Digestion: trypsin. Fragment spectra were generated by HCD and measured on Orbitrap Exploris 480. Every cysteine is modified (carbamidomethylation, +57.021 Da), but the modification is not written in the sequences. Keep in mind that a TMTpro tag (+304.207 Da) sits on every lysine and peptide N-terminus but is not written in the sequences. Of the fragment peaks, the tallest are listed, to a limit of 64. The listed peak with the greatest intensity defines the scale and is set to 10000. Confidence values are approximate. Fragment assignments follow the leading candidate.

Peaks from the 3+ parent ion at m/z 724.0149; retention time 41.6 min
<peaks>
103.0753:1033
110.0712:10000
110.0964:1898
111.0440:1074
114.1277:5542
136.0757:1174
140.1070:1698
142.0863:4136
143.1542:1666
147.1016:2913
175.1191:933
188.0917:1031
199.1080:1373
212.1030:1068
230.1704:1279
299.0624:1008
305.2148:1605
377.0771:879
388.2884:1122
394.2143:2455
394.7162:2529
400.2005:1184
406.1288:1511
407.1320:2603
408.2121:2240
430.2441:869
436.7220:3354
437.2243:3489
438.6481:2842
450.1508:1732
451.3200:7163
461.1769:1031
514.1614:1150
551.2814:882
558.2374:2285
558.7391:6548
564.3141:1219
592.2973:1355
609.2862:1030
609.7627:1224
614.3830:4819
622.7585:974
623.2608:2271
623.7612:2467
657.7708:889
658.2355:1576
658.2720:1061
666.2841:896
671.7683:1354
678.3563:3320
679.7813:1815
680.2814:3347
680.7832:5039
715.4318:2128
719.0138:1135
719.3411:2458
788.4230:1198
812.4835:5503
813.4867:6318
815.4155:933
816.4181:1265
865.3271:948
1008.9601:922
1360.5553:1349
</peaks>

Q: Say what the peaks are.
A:
y1+ +K: 451.3200
y2+ +Y: 614.3830
y3+ +T: 715.4318
y4+ +P: 812.4835
b2+ +MQ: 564.3141
b3+ +N: 678.3563
b4+ +H: 815.4155
b4++: 408.2121
b5++ +G: 436.7220
b6++ +Y[Phospho]: 558.2374
b7++ +E: 622.7585
b8++ +N: 679.7813
immonium H: 110.0712
immonium Y: 136.0757
tag ion: 305.2148
b5++ iso1: 437.2243

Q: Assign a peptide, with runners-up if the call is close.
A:
1. MQNHGY[Phospho]ENPTYK (very high, 99%)

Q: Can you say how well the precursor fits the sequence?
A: Expected m/z 724.0143; deviation +0.8 ppm.